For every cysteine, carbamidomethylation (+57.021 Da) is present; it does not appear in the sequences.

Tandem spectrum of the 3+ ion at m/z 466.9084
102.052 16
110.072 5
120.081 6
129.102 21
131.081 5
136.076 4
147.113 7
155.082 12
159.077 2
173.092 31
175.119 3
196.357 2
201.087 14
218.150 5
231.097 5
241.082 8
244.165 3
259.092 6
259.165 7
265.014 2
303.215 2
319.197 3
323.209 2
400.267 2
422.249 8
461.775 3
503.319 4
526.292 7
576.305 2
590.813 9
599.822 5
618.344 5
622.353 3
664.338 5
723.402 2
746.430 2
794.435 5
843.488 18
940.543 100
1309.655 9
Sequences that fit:
1) AEEEPPKDALTAK, probability 99%
Error: -0.3 ppm; Matched intensity: 78%; Backbone bonds with an ion: 10 of 12; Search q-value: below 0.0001; Protein match: Serine/threonine-protein phosphatase 2A activator (SMACR_03446, A0A8S8ZVF7); Location: 115-127; Species: Sordaria macrospora; Observed mass: 1397.703 Da
Labelled peaks:
y1: 147.113
y2: 218.150
y3: 319.197
y5: 503.319
y6: 618.344
y7: 746.430
y8: 843.488
y8++: 422.249
y9: 940.543
y11++: 599.822
y12++: 664.338
b2: 201.087
y1-H2O: 129.102
y9-H2O++: 461.775
y10-H2O++: 526.292
y11-H2O++: 590.813
y12-H2O: 1309.655
a2: 173.092
int EE-CO: 231.097
int EE-H2O: 241.082
int EE: 259.092
int PPK: 323.209
int PPKDAL: 622.353

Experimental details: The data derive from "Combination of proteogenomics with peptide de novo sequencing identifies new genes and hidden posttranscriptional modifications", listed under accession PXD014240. The sample analysed here came from Sordaria macrospora. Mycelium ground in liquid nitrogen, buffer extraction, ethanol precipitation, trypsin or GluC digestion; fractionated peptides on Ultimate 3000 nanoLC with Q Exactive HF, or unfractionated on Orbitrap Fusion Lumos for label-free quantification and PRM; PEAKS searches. Experimental condition: strain: R19027 (wild type); genotype: wild type; genome: PRJNA391581; material: mycelium; time: 7 days; medium: BMM liquid medium; method: trypsin digestion, pH 8. Protease: trypsin.